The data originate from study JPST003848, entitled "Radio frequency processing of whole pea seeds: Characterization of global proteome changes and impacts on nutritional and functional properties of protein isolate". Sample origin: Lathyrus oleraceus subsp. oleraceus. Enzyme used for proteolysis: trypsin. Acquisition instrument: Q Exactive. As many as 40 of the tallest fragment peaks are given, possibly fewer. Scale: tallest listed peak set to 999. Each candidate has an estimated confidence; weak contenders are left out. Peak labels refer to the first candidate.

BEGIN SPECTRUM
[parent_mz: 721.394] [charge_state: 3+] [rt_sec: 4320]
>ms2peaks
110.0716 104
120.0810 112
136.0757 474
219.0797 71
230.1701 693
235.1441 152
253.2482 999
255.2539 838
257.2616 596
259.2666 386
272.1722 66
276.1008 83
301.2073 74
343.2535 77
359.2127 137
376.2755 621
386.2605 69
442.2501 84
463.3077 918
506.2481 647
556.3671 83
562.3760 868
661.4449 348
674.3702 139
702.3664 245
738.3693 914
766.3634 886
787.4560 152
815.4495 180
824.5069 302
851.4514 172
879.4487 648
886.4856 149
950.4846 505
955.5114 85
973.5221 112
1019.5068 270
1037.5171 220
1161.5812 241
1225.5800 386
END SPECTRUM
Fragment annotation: imm(Y) = 136.0757; internal SM = 219.0797; tag ion = 230.1701; internal SMG = 276.1008; b1 = 359.2127; y1 = 376.2755; b2-CH4SO = 442.2501; y2 = 463.3077; b2 = 506.2481; y3 = 562.3760; y4 = 661.4449; b4-CH4SO = 702.3664; a4 = 738.3693; b4 = 766.3634; b5-CH4SO = 815.4495; y5 = 824.5069; a5 = 851.4514; b5 = 879.4487; b6-CH4SO = 886.4856; b6 = 950.4846; b7-CH4SO = 973.5221; b7-H2O = 1019.5068; b7 = 1037.5171; b9-CH4SO = 1161.5812; b9 = 1225.5800
What it could be: {"(+229.16)-EM(+15.99)PYIASMGIYVVSK(+229.16)": "99%"}
Mods: a TMT 6/10/11-plex tag on the N-terminus, oxidation on M2 and a TMT 6/10/11-plex tag on K15
Elemental formula: C93[13C]8H162N18[15N]2O27S2
Matched intensity: 72%
Bonds covered: 12 of 14